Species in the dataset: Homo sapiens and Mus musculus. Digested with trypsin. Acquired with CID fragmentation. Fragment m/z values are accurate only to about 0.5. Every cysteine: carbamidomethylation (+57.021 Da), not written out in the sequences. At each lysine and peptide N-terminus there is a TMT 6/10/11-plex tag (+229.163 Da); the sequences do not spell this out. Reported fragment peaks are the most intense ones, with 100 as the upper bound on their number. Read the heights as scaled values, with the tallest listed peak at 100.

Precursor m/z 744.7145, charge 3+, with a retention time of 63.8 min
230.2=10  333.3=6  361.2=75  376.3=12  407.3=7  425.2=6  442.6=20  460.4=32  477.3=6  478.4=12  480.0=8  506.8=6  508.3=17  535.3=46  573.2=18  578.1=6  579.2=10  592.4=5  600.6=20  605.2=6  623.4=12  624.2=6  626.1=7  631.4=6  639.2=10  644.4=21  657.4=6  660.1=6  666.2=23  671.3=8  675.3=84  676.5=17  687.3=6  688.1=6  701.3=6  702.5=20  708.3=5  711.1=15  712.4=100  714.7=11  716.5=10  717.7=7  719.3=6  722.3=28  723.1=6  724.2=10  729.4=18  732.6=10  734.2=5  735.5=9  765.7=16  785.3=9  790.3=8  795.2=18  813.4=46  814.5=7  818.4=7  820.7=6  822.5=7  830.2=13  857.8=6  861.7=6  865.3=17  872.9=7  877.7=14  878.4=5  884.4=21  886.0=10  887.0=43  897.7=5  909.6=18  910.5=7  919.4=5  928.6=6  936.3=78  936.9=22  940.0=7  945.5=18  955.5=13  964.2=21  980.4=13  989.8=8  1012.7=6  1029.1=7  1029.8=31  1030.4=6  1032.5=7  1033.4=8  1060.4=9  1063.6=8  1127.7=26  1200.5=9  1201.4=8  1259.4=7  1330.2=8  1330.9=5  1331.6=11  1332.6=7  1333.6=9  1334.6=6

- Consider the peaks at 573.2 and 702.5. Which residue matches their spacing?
  The observed gap, 129.3, agrees with the residue mass of glutamate (E), 129.0.

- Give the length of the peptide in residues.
  The peptide has 19 residues.

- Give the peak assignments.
  361.2  y(2)
460.4  y(3)
506.8  b(9)^2
535.3  b(10)^2
573.2  y(4)
639.2  y(11)^2
644.4  b(12)^2
671.3  b(4)
675.3  y(12)^2
702.5  y(5)
813.4  b(6)
884.4  b(7)
887.0  b(16)^2
936.3  b(17)^2
945.5  y(7)
955.5  b(8)
1012.7  b(9)
1029.8  b(18)^2
1032.5  y(8)
1200.5  b(11)
1201.4  b(11) 13C
1331.6  y(12)-NH3
1332.6  y(12)-NH3 13C

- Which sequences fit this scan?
    QLEAAAAAGGMSNEELVWR, 99%